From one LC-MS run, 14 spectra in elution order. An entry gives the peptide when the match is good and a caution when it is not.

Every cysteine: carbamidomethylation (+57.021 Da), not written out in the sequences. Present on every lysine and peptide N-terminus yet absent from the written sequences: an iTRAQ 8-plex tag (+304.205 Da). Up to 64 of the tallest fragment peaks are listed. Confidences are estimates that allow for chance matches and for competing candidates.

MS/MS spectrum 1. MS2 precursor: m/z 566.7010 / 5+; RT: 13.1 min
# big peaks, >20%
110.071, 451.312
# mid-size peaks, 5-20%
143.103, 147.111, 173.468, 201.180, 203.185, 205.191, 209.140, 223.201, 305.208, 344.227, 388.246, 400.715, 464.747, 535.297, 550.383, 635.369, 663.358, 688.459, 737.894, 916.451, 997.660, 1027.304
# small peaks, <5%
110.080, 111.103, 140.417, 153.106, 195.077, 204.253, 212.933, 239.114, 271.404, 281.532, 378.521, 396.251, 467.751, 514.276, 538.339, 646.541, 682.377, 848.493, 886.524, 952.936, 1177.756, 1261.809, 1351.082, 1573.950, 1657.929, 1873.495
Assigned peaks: {"451.312": "y_1+", "550.383": "y_2+", "344.227": "y_3++", "682.377": "y_9++", "535.297": "b_2+", "663.358": "b_3+", "400.715": "b_4++", "464.747": "b_5++", "514.276": "b_6++", "737.894": "y_10-NH3++", "635.369": "a_3+", "239.114": "int. TH", "110.071": "imm. H"}
Putative IDs: {"TEQHQVATHQEATTHHHVK isolated at M+2": 0.98}
Cleavages seen: 9 of 18

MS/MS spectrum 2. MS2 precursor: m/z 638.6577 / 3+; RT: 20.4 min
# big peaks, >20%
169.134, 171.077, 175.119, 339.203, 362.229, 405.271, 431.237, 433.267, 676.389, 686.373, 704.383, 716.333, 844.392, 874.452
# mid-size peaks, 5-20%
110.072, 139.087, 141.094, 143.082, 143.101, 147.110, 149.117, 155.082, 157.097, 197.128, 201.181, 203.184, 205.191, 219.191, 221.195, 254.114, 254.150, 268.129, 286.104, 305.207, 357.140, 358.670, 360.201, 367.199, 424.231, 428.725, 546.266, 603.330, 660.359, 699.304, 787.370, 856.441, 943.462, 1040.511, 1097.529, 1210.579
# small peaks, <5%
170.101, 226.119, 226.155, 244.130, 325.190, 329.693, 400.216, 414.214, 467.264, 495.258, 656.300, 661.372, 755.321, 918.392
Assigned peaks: {"175.119": "y_1+", "360.201": "y_3+", "431.237": "y_4+", "546.266": "y_5+", "716.333": "y_7+", "358.670": "y_7++", "787.370": "y_8+", "844.392": "y_9+", "943.462": "y_10+", "1040.511": "y_11+", "1097.529": "y_12+", "1210.579": "y_13+", "362.229": "b_1+", "433.267": "b_2+", "704.383": "b_5+", "874.452": "b_7+", "414.214": "y_4-NH3+", "699.304": "y_7-NH3+", "686.373": "b_5-H2O+", "856.441": "b_7-H2O+", "405.271": "a_2+", "676.389": "a_5+", "143.082": "int. P[+15.9949]G-CO", "155.082": "int. GP", "157.097": "int. VG", "169.134": "int. PV-CO", "171.077": "int. P[+15.9949]G", "197.128": "int. PV", "254.150": "int. GPV", "268.129": "int. P[+15.9949]GP", "286.104": "int. P[+15.9949]GD", "325.190": "int. PVGA", "357.140": "int. AP[+15.9949]GD", "367.199": "int. P[+15.9949]GPV", "495.258": "int. P[+15.9949]GPVGA"}
Putative IDs: {"GAP[+15.9949]GTP[+15.9949]GPVGAP[+15.9949]GDAGQR": 0.75, "anything else": 0.25}

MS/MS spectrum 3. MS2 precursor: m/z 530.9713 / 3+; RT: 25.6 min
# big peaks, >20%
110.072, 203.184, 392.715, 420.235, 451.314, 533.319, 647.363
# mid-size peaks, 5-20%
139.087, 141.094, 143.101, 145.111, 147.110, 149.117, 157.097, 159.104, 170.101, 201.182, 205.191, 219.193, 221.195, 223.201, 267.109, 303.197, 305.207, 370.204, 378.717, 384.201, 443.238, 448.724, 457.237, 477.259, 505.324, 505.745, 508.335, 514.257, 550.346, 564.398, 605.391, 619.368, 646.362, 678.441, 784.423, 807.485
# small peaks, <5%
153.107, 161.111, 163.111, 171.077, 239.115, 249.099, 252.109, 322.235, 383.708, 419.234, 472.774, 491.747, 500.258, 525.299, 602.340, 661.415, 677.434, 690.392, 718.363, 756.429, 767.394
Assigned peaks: {"451.314": "y_1+", "564.398": "y_2+", "678.441": "y_3+", "807.485": "y_4+", "472.774": "y_5++", "420.235": "b_1+", "533.319": "b_2+", "647.363": "b_3+", "784.423": "b_4+", "392.715": "b_4++", "457.237": "b_5++", "514.257": "b_6++", "661.415": "y_3-NH3+", "767.394": "b_4-NH3+", "383.708": "b_4-H2O++", "384.201": "b_4-NH3++", "448.724": "b_5-NH3++", "505.745": "b_6-NH3++", "505.324": "a_2+", "619.368": "a_3+", "756.429": "a_4+", "525.299": "prec-NH3+++", "249.099": "int. HE-H2O", "252.109": "int. NH", "267.109": "int. HE", "110.072": "imm. H"}
Putative IDs: {"DLNHENLK": 0.99}
Cleavages seen: 7 of 7 | Cleavage: one end was not made by the enzyme

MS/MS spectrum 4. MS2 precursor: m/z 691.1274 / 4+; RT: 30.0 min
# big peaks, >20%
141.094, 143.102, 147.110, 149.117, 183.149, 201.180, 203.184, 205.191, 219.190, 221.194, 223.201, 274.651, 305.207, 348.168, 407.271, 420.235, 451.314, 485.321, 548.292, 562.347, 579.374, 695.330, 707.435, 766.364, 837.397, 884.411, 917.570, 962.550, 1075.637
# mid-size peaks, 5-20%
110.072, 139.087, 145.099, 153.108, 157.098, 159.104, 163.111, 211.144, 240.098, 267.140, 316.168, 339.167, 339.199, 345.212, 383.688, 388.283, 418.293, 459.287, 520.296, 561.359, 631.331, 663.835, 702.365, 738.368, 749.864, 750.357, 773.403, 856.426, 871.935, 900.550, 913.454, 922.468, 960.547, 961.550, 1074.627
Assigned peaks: {"451.314": "y_1+", "579.374": "y_2+", "707.435": "y_3+", "917.570": "y_5+", "459.287": "y_5++", "962.550": "y_11++", "420.235": "b_1+", "548.292": "b_2+", "695.330": "b_3+", "766.364": "b_4+", "837.397": "b_5+", "871.935": "b_10++", "922.468": "b_11++", "561.359": "y_2-H2O+", "562.347": "y_2-NH3+", "900.550": "y_5-NH3+", "631.331": "b_3-CH4SO+", "702.365": "b_4-CH4SO+", "773.403": "b_5-CH4SO+", "913.454": "b_11-H2O++", "520.296": "a_2+", "738.368": "a_4+", "339.199": "int. PLQ"}
Putative IDs: {"DQM[+15.9949]AATEQDKTPLQQK isolated at M+1": 0.99}
Cleavages seen: 10 of 15

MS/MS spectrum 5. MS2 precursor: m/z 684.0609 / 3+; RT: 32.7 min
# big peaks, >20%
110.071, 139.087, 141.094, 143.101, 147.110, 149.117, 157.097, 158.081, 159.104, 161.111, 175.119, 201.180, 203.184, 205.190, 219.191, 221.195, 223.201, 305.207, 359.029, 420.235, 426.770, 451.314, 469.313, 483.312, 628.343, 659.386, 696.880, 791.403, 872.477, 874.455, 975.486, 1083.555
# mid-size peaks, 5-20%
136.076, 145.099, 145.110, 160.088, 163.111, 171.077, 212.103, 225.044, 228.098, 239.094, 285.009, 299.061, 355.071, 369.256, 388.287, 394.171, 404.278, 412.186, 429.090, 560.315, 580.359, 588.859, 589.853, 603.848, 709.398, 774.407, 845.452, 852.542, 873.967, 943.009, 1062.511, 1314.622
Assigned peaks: {"451.314": "y_1+", "580.359": "y_2+", "709.398": "y_3+", "1083.555": "y_6+", "420.235": "b_1+", "852.542": "b_2+", "426.770": "b_2++", "483.312": "b_3++", "588.859": "b_5++", "136.076": "imm. Y"}
Putative IDs: {"DKLPNYEEK isolated at M+2": 0.99}
Cleavages seen: 7 of 8

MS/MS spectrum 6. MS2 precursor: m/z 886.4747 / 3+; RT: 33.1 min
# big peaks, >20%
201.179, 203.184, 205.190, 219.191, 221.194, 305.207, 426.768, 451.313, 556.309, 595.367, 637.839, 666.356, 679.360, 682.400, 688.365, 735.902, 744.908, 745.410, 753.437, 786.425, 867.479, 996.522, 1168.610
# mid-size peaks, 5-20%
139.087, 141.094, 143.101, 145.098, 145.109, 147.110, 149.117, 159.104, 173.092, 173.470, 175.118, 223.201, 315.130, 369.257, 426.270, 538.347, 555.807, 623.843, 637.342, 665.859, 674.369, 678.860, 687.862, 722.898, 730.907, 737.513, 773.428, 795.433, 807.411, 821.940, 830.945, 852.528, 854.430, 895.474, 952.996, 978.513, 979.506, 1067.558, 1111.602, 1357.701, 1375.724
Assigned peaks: {"451.313": "y_1+", "538.347": "y_2+", "595.367": "y_3+", "682.400": "y_4+", "753.437": "y_5+", "867.479": "y_6+", "996.522": "y_7+", "1067.558": "y_8+", "1168.610": "y_9+", "737.513": "b_1+", "369.257": "b_1++", "852.528": "b_2+", "426.768": "b_2++", "1111.602": "b_5+", "556.309": "b_5++", "637.839": "b_6++", "1375.724": "b_7+", "688.365": "b_7++", "744.908": "b_8++", "795.433": "b_9++", "830.945": "b_10++", "895.474": "b_11++", "978.513": "y_7-H2O+", "979.506": "y_7-NH3+", "1357.701": "b_7-H2O+", "679.360": "b_7-H2O++", "735.902": "b_8-H2O++", "786.425": "b_9-H2O++", "821.940": "b_10-H2O++", "173.092": "int. TA", "315.130": "int. AEN", "745.410": "b_8++ isotope"}
Putative IDs: {"KDSGDYTITAENASGSK isolated at M+1": 0.99}
Cleavages seen: 14 of 16

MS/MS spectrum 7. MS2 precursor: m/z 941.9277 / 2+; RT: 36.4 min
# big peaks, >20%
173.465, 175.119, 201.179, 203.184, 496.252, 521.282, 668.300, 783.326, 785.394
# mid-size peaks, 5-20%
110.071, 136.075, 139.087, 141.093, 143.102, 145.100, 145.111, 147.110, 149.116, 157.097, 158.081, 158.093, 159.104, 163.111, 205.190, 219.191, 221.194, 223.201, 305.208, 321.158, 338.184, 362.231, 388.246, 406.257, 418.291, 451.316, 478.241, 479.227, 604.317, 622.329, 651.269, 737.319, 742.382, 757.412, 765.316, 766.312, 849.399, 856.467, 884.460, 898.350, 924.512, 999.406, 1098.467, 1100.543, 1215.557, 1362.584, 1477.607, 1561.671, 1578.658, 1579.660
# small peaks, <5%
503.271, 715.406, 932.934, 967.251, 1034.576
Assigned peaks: {"175.119": "y_1+", "338.184": "y_2+", "496.252": "y_4+", "668.300": "y_6+", "783.326": "y_7+", "898.350": "y_8+", "999.406": "y_9+", "1098.467": "y_10+", "1362.584": "y_12+", "1477.607": "y_13+", "406.257": "b_1+", "521.282": "b_2+", "622.329": "b_3+", "785.394": "b_4+", "884.460": "b_5+", "1100.543": "b_7+", "1215.557": "b_8+", "158.093": "y_1-NH3+", "321.158": "y_2-NH3+", "478.241": "y_4-H2O+", "479.227": "y_4-NH3+", "651.269": "y_6-NH3+", "765.316": "y_7-H2O+", "766.312": "y_7-NH3+", "503.271": "b_2-H2O+", "604.317": "b_3-H2O+", "856.467": "a_5+", "932.934": "prec-H2O++", "136.075": "imm. Y"}
Putative IDs: {"TDTYVTDN[+0.9840]GDGTYR": 0.99}
Cleavages seen: 11 of 13

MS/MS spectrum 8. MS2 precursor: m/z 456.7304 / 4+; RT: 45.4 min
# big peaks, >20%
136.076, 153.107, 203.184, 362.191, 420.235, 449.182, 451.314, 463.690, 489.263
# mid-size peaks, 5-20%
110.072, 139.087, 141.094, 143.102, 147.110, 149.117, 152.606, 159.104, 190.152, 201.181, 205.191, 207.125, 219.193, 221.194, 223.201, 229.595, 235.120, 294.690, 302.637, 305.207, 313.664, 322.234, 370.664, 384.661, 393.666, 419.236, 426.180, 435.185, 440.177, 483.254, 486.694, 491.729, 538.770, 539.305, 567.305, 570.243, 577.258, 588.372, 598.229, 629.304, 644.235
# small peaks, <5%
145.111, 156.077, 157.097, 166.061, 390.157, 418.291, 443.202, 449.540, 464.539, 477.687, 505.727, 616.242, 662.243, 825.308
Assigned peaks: none made
Putative IDs: no confident match

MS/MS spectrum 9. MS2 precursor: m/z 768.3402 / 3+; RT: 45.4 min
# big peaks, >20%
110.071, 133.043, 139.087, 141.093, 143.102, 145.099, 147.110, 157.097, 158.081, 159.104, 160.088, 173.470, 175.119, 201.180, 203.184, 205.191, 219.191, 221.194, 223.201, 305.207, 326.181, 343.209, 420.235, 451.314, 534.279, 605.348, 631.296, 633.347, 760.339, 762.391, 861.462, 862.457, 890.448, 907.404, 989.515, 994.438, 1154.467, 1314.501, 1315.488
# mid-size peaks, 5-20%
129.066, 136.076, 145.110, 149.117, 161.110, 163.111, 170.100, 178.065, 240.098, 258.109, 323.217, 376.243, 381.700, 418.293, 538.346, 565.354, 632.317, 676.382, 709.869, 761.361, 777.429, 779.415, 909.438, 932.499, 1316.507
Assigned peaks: {"175.119": "y_1+", "343.209": "y_3+", "631.296": "y_5+", "760.339": "y_6+", "907.404": "y_7+", "994.438": "y_8+", "1154.467": "y_9+", "1314.501": "y_10+", "420.235": "b_1+", "534.279": "b_2+", "633.347": "b_3+", "762.391": "b_4+", "890.448": "b_5+", "989.515": "b_6+", "326.181": "y_3-NH3+", "605.348": "a_3+", "862.457": "a_5+", "240.098": "int. EQ-H2O", "258.109": "int. EQ", "133.043": "imm. C(cam)"}
Putative IDs: {"N[+0.9840]NVEQVCCSFECQPAR": 0.90, "NN[+0.9840]VEQVCCSFECQPAR": 0.05}
Too few site-determining ions to place the modification firmly.
Cleavages seen: 13 of 15

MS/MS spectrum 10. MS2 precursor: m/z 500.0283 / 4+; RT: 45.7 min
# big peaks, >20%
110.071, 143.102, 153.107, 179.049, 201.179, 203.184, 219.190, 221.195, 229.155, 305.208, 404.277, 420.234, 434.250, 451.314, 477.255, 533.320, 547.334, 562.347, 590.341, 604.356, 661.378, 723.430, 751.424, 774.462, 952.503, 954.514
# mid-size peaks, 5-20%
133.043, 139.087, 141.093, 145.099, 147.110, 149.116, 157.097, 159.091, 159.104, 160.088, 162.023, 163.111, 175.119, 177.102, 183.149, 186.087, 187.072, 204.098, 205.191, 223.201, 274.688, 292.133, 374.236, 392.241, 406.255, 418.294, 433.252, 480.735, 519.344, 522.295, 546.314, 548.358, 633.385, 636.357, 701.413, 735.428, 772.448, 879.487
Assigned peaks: none made
Putative IDs: unassigned

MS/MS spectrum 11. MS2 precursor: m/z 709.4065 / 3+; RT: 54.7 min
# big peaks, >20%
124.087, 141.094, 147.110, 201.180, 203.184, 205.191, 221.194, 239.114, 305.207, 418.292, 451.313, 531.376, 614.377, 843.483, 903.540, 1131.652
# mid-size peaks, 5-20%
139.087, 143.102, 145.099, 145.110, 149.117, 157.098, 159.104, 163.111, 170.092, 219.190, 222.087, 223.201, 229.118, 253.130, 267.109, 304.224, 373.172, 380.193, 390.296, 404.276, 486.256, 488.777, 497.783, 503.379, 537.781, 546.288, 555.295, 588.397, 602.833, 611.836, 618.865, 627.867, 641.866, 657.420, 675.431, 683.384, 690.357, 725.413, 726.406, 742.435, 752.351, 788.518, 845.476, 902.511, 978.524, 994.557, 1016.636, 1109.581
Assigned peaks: {"451.313": "y_1+", "614.377": "y_2+", "742.435": "y_3+", "418.292": "b_1+", "531.376": "b_2+", "588.397": "b_3+", "675.431": "b_4+", "788.518": "b_5+", "903.540": "b_6+", "1016.636": "b_7+", "1131.652": "b_8+", "725.413": "y_3-NH3+", "657.420": "b_4-H2O+", "390.296": "a_1+", "503.379": "a_2+", "373.172": "int. GSLD"}
Putative IDs: {"LLGSLDIDHNQYK isolated at M+2": 0.95}
Cleavages seen: 11 of 12

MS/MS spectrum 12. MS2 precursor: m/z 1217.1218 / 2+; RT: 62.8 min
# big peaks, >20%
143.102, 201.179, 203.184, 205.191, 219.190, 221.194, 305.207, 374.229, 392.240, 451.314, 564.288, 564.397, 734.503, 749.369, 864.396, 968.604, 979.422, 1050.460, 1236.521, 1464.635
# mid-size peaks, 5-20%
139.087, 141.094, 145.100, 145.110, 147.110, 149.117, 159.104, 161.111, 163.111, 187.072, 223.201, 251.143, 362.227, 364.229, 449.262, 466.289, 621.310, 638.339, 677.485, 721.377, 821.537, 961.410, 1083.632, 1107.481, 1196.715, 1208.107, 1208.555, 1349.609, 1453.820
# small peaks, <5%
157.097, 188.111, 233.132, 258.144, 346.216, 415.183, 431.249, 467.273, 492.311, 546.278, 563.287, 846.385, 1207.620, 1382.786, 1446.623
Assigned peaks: {"451.314": "y_1+", "564.397": "y_2+", "677.485": "y_3+", "734.503": "y_4+", "821.537": "y_5+", "968.604": "y_6+", "1083.632": "y_7+", "1196.715": "y_8+", "1382.786": "y_10+", "1453.820": "y_11+", "392.240": "b_1+", "449.262": "b_2+", "564.288": "b_3+", "621.310": "b_4+", "749.369": "b_5+", "864.396": "b_6+", "979.422": "b_7+", "1050.460": "b_8+", "1107.481": "b_9+", "1236.521": "b_10+", "1349.609": "b_11+", "1464.635": "b_12+", "431.249": "b_2-H2O+", "546.278": "b_3-H2O+", "846.385": "b_6-H2O+", "961.410": "b_7-H2O+", "1446.623": "b_12-H2O+", "721.377": "a_5+", "1207.620": "prec-H2O++", "1208.107": "prec-NH3++", "187.072": "int. DA", "258.144": "int. SGL", "415.183": "int. GELD"}
Putative IDs: {"SGDGQDDAGELDFSGLLK isolated at M+1": 0.99}
Cleavages seen: 17 of 17

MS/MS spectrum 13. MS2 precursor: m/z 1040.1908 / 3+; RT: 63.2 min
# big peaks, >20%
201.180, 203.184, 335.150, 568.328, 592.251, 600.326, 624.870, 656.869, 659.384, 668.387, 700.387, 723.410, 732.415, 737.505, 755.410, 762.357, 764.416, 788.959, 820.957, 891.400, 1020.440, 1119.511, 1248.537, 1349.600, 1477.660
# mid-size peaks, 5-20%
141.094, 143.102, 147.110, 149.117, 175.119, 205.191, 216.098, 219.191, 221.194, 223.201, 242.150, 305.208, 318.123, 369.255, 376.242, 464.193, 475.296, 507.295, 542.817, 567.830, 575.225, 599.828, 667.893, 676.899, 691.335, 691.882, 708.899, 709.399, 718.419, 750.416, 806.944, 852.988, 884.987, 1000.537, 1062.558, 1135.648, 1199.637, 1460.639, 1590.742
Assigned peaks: {"175.119": "y_1+", "335.150": "y_2+", "464.193": "y_3+", "592.251": "y_4+", "762.357": "y_6+", "891.400": "y_7+", "1020.440": "y_8+", "1119.511": "y_9+", "1248.537": "y_10+", "1349.600": "y_11+", "1477.660": "y_12+", "1590.742": "y_13+", "737.505": "b_1+", "369.255": "b_1++", "507.295": "b_3++", "542.817": "b_4++", "1199.637": "b_5+", "600.326": "b_5++", "656.869": "b_6++", "700.387": "b_7++", "764.416": "b_8++", "820.957": "b_9++", "884.987": "b_10++", "318.123": "y_2-NH3+", "575.225": "y_4-NH3+", "1460.639": "y_12-NH3+", "1135.648": "b_5-CH4SO+", "691.882": "b_7-NH3++", "755.410": "b_8-H2O++", "216.098": "int. SQ", "242.150": "int. QL"}
Putative IDs: {"KM[+15.9949]EADLSQLQTEVEEAVQECR isolated at M+1": 0.99}
Cleavages seen: 18 of 20

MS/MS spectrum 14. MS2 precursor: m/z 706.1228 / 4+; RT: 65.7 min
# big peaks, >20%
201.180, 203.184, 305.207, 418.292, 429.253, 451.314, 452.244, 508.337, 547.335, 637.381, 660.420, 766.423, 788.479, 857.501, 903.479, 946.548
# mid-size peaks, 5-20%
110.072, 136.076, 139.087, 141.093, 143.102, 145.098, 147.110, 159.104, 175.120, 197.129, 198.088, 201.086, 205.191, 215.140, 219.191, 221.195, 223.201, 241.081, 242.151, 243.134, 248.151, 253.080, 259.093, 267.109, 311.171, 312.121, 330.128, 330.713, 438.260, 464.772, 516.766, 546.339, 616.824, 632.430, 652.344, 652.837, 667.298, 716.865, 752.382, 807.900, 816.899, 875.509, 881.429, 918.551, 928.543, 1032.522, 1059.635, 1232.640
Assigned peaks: {"451.314": "y_1+", "508.337": "y_2+", "637.381": "y_3+", "766.423": "y_4+", "903.479": "y_5+", "452.244": "y_5++", "1032.522": "y_6+", "516.766": "y_6++", "1232.640": "y_8+", "616.824": "y_8++", "652.344": "y_9++", "716.865": "y_10++", "752.382": "y_11++", "816.899": "y_12++", "881.429": "y_13++", "418.292": "b_1+", "547.335": "b_2+", "660.420": "b_3+", "788.479": "b_4+", "875.509": "b_5+", "946.548": "b_6+", "1059.635": "b_7+", "807.900": "y_12-H2O++", "857.501": "b_5-H2O+", "928.543": "b_6-H2O+", "632.430": "a_3+", "918.551": "a_6+", "201.086": "int. EA", "215.140": "int. EL-CO", "241.081": "int. EE-H2O", "242.151": "int. LQ", "243.134": "int. EL", "259.093": "int. EE", "267.109": "int. EH", "312.121": "int. EEA-H2O", "330.128": "int. EEA", "110.072": "imm. H"}
Putative IDs: {"LELQSALEEAEASLEHEEGK isolated at M+1": 0.99}
Cleavages seen: 18 of 19

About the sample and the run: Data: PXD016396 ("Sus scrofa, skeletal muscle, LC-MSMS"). The biological material was derived from Sus scrofa domesticus. The protease here was trypsin. Recorded with HCD fragmentation (instrument: Orbitrap Fusion).